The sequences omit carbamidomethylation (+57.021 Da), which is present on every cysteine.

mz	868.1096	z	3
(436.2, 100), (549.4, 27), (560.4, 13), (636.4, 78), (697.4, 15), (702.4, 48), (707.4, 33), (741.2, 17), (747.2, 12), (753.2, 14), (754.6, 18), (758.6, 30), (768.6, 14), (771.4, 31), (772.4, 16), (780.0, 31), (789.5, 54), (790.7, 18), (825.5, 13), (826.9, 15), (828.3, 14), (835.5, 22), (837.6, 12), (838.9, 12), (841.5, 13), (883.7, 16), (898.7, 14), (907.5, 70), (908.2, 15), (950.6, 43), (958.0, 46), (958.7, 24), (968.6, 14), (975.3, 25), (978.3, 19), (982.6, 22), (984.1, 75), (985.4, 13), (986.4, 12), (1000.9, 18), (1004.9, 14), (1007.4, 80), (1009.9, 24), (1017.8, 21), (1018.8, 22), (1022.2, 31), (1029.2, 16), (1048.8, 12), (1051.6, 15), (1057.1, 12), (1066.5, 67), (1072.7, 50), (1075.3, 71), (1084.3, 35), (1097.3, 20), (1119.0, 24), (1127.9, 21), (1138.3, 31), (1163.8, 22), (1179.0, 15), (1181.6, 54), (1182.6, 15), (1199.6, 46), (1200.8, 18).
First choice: DVLMTQTPLSLPVSLGDQASISCR[Methyl]
Conf.: high, 90%
Not ruled out: none in contention
Mods: methylation on R24; Molecular formula: C110H188N30O38S2; Precursor mass error: -2.8 ppm; Explained intensity: 61%; Measured neutral mass: 2601.307 Da
Peak assignments: 436.2 [y3]; 549.4 [y4]; 560.4 [b5]; 636.4 [y5]; 702.4 [y13^2+]; 707.4 [y6]; 771.4 [b7-H2O]; 772.4 [b7-H2O iso1]; 789.5 [b7]; 790.7 [b7 iso1]; 826.9 [b16^2+]; 835.5 [y7]; 907.5 [y17^2+]; 950.6 [y8]; 958.0 [y18^2+]; 975.3 [b19-H2O^2+]; 982.6 [b9-NH3]; 984.1 [b19^2+]; 1007.4 [y9]; 1022.2 [y19^2+]; 1072.7 [y20^2+]; 1075.3 [b21-H2O^2+]; 1084.3 [b21^2+]; 1127.9 [b22^2+]; 1138.3 [y21^2+]; 1199.6 [b11]; 1200.8 [b11 iso1]

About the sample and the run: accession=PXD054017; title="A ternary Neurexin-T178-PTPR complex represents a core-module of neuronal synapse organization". Organisms in this study: Mus musculus and Rattus norvegicus. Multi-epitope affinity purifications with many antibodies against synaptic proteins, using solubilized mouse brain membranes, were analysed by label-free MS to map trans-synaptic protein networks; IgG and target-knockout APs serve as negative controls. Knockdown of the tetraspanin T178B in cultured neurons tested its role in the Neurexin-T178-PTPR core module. Experimental condition: material: brain membrane fraction; treatment: affinity purification with anti-XKR6; method: Orbitrap Elite, CID top10. Digestion enzyme: trypsin. The fragment scans are low resolution (about ±0.5 m/z).